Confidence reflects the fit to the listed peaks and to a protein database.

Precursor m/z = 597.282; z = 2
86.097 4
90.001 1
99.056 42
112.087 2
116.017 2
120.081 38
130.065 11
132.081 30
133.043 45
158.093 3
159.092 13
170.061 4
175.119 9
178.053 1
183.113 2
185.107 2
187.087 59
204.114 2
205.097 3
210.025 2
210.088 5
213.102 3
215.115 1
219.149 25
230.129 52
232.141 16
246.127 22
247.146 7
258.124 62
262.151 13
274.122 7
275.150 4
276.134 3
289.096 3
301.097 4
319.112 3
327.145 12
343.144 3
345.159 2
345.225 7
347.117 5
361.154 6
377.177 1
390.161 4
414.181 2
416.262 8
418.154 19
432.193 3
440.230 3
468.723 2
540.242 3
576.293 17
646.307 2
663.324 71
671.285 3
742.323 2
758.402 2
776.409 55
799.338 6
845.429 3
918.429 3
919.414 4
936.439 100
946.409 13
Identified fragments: 175.119 y1, 232.141 y2, 345.225 y3, 416.262 y4, 576.293 y5, 663.324 y6, 776.409 y7, 936.439 y8, 468.723 y8++, 258.124 b2, 418.154 b3, 158.093 y1-NH3, 215.115 y2-NH3, 758.402 y7-H2O, 918.429 y8-H2O, 919.414 y8-NH3, 230.129 a2, 390.161 a3, 246.127 internal C(+57.02)L-CO, 274.122 internal C(+57.02)L, 301.097 internal SC(+57.02)A-H2O, 319.112 internal SC(+57.02)A, 343.144 internal C(+57.02)LS-H2O, 345.159 internal C(+57.02)AL, 347.117 internal WC(+57.02), 361.154 internal C(+57.02)LS, 432.193 internal LSC(+57.02)A, 86.097 L/I immonium, 112.087 R-NH3 immonium, 133.043 C(cam) immonium, 159.092 W immonium
Top candidate: AWC(+57.02)LSC(+57.02)ALGR
Match confidence: 0.99
Mods: carbamidomethylation on C3 and carbamidomethylation on C6 | Theoretical neutral mass: 1192.5481 Da | Cleavages seen: 8 of 9 | Neutral mass: 1192.549 Da | Order not fixed by the main ion series: A1-W2

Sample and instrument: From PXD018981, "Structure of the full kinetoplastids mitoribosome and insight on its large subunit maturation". Species in the dataset: Leishmania tarentolae and Trypanosoma cruzi cruzi. MS instrument: Q Exactive.